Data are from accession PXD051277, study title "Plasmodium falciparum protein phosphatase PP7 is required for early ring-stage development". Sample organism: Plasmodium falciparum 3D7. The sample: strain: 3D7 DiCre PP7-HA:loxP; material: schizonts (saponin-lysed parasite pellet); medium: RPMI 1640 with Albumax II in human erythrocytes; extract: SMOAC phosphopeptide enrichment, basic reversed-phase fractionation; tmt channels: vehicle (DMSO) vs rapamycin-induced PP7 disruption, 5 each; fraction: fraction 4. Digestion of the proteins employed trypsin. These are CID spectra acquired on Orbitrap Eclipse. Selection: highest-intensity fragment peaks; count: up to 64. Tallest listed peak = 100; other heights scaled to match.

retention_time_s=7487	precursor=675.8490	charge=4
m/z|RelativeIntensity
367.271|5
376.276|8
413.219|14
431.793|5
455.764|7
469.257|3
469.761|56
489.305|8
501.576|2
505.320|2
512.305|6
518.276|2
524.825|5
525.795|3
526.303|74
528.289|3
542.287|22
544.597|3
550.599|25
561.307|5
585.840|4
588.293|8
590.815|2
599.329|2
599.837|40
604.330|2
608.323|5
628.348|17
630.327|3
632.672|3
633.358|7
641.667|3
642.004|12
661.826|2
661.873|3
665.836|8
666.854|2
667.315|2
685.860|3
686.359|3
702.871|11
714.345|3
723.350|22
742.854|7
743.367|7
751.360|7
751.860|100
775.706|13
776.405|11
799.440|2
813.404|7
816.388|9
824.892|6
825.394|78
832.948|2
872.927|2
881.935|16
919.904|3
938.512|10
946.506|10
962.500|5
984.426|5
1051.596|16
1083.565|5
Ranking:
1. [TMT6plex]-HISEELLFGDDS[Phospho]ADEK[TMT6plex]K[TMT6plex]: 99%
Chemical formula: C107[13C]12H190N24[15N]3O41P | Precursor error: +0.2 ppm | Share of listed intensity explained: 82% | Bond coverage: 12 of 16 | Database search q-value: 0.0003 | Protein: Pre-mRNA-splicing factor CWC22, putative (PF3D7_1238300, Q8I540)
Marked peaks:
376.276 → y1
367.271 → y2++
431.793 → y3++
489.305 → y4++
524.825 → y5++
608.323 → y6++
665.836 → y7++
723.350 → y8++
751.860 → y9++
501.576 → y9+++
825.394 → y10++
550.599 → y10+++
881.935 → y11++
588.293 → y11+++
413.219 → b5++
938.512 → b6
469.761 → b6++
1051.596 → b7
526.303 → b7++
599.837 → b8++
628.348 → b9++
685.860 → b10++
743.367 → b11++
919.904 → b14++
984.426 → b15++
775.706 → b16+++
714.345 → y8-H2O++
702.871 → y9-H3PO4++
742.854 → y9-H2O++
776.405 → y10-H3PO4++
816.388 → y10-H2O++
832.948 → y11-H3PO4++
872.927 → y11-H2O++
813.404 → b13-H3PO4++
686.359 → b10++ isotope